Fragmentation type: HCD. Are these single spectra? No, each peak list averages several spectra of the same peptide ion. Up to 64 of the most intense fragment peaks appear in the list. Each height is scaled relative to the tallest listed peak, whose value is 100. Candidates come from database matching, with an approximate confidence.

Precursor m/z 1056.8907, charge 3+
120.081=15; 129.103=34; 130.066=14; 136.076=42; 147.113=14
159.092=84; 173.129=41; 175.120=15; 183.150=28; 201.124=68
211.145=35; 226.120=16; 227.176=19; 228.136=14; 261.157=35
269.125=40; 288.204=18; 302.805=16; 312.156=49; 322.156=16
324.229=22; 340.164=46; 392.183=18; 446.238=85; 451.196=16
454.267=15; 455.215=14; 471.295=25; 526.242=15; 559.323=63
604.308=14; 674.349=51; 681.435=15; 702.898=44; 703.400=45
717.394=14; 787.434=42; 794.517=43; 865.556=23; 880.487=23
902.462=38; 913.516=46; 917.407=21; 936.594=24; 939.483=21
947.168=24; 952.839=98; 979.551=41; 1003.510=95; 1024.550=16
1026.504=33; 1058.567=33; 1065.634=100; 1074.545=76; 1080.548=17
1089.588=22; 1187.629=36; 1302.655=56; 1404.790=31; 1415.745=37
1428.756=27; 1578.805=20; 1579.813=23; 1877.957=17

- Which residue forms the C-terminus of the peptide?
  The residue is lysine (K).

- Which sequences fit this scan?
  KTLQPLLAAEPGNAWYLDLATDIDLGQNK
ID confidence: confident, 99%

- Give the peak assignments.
  129.103 y1-H2O, 136.076 imm(Y), 147.113 y1, 159.092 imm(W), 183.150 int(PL-CO), 211.145 int(PL), 226.120 int(QP), 227.176 int(LL), 261.157 y2, 269.125 int(PGN), 324.229 int(PLL), 340.164 int(PGNA), 392.183 int(YLD), 446.238 y4, 454.267 b4-NH3, 471.295 b4, 526.242 int(PGNAW), 559.323 y5, 674.349 y6, 681.435 b6, 702.898 b14++, 703.400 b14++ isotope, 787.434 y7, 794.517 b7, 865.556 b8, 902.462 y8, 936.594 b9, 1003.510 y9, 1065.634 b10, 1074.545 y10, 1187.629 y11, 1302.655 y12, 1404.790 b14, 1415.745 y13, 1578.805 y14, 1579.813 y14 isotope

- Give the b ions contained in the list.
  b4, b6, b7, b8, b9, b10 and b14.

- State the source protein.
  Beta-barrel assembly-enhancing protease (bepA, P66948), residues 330 to 358.

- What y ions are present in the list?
  y1, y2, y4, y5, y6, y7, y8, y9, y10, y11, y12, y13 and y14.